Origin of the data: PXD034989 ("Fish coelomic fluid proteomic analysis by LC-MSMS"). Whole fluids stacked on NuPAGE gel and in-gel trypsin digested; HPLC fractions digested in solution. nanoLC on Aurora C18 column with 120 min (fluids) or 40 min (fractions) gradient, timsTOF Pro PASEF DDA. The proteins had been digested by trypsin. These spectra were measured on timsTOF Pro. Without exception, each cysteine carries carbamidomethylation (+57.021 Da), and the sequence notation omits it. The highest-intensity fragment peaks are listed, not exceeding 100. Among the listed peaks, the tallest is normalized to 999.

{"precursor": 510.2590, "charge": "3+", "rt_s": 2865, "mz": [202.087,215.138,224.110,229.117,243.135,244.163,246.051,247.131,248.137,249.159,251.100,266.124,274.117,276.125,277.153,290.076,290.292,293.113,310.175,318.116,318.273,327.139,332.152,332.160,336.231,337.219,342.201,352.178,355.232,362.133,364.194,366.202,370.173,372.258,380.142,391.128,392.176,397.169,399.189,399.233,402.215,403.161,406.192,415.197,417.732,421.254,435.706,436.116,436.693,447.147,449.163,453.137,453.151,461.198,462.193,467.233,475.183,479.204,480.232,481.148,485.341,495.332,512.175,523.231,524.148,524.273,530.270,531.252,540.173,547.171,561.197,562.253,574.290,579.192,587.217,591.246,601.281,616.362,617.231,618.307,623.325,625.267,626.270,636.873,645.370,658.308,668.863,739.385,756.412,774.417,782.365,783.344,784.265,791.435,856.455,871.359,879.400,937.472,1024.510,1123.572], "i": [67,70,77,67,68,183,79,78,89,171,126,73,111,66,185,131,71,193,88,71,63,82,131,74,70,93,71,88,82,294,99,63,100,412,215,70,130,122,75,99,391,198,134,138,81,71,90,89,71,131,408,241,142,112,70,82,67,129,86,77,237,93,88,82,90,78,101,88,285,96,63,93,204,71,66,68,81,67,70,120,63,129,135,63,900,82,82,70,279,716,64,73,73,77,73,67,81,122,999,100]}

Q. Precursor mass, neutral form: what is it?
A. Multiplying (m/z − 1.00728) by 3 gives a neutral mass of 1527.755 Da.

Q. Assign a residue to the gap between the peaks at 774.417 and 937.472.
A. Between the peaks lies a gap of 163.055, matching tyrosine (Y), for which the residue mass is 163.063.

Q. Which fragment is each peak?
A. 244.163 -> y2; 372.258 -> y3; 485.341 -> y4; 645.370 -> y5; 774.417 -> y6; 937.472 -> y7; 1024.510 -> y8; 1123.572 -> y9; 277.153 -> b2; 406.192 -> b3; 355.232 -> y3-17; 756.412 -> y6-18; 574.290 -> b5-18; 249.159 -> a2; 342.201 -> internal-LEV; 362.133 -> internal-SYE-18; 380.142 -> internal-SYE; 402.215 -> internal-CLK; 403.161 -> internal-ECL; 453.137 -> internal-YEC; 531.252 -> internal-ECLK; 540.173 -> internal-SYEC

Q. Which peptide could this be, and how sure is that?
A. YLEVSYECLKPK, confident, 99%

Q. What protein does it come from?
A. Rhamnose-binding lectin (LOC113040883, A0A6P6JAL9, Carassius auratus), residues 363 to 374 (not unique: other genes encoding it, 2).

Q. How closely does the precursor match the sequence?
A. Theoretical m/z = 510.2620, thus error = -6.0 ppm.

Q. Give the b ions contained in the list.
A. b2 and b3.

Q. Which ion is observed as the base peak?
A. m/z 1024.510 is due to y8, that is, the last 8 residues (SYECLKPK), charge 1+.